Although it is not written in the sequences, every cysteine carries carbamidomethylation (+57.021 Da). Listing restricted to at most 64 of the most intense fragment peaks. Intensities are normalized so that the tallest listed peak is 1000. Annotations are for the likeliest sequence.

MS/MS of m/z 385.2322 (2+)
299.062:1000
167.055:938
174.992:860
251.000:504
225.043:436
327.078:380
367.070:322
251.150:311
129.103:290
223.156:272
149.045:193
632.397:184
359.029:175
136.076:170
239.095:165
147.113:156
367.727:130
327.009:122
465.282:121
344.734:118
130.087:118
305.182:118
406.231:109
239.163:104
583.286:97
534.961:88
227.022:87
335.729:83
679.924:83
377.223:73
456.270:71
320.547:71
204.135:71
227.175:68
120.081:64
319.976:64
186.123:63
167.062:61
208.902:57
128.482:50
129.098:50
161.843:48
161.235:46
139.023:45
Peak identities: y1 = 147.113; y2 = 204.135; y3 = 305.182; y4 = 406.231; y6 = 632.397; b2 = 251.150; b4 = 465.282; y1-H2O = 129.103; y1-NH3 = 130.087; y2-H2O = 186.123; a2 = 223.156
Proposed sequence: HLLTTGK, 99%
Modified residues: none
Molecular formula: C34H60N10O10
Precursor mass error: +0.6 ppm
Matched intensity: 21%
Organism: Candida albicans
Observed mass: 768.450 Da
Order not shown by the fragments: none

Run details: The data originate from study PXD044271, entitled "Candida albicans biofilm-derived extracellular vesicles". The sample was taken from Candida albicans. Biofilm EVs (20 µg protein) lysed in SDS with sonication, TCA precipitated, SP3 bead cleanup, DTT/IAA, Trypsin/Lys-C digestion; nanoLC (PepMap C18) coupled to Q Exactive, data-dependent MS/MS, Mascot search against Swiss-Prot Fungi. Recorded for this sample: strain: SC5314; material: biofilm-derived extracellular vesicles; medium: RPMI 1640 with HEPES; time: 48 h biofilm growth. Peptides were generated by digestion with trypsin. The mass spectrometer was Q Exactive HF.